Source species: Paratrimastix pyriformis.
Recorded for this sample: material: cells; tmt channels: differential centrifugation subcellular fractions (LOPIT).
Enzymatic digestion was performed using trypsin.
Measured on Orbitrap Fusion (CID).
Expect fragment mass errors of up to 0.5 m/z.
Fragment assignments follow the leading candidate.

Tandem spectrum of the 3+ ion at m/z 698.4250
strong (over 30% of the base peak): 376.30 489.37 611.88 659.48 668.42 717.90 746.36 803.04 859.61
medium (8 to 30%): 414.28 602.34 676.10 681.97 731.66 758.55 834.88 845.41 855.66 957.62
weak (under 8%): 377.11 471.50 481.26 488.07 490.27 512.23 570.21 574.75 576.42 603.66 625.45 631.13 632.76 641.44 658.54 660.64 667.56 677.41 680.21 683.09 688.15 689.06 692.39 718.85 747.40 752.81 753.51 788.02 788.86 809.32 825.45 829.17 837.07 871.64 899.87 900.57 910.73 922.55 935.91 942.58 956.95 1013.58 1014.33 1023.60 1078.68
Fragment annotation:
- y1, 376.30
- y2, 489.37
- y3, 602.34
- y4, 659.48
- y5, 758.55
- y6, 871.64
- y7, 942.58
- b2, 414.28
- b6, 855.66
- b8, 1023.60
- b10^2, 611.88
- b11^2, 668.42
- b12^2, 717.90
- b13^2, 746.36
- b14^2, 803.04
- b15^2, 859.61
- y4-H2O, 641.44
- b5-H2O, 677.41
- y1 iso1, 377.11
- y2 iso1, 490.27
- y4 iso1, 660.64
First choice: (tmt)-LAPPSC(cam)PAQALVGLLK(tmt)
P(correct): 0.99
Mods: a TMT 6/10/11-plex tag on the N-terminus, carbamidomethylation on C6 and a TMT 6/10/11-plex tag on K16 | Elemental formula: C90[13C]8H167N21[15N]2O24S | Theoretical neutral mass: 2092.2484 Da | Mass error: +2.3 ppm | Explained intensity: 72% | Bonds covered: 10 of 15 | Order not fixed by the main ion series: L1-A2, P3-C6, P7-A8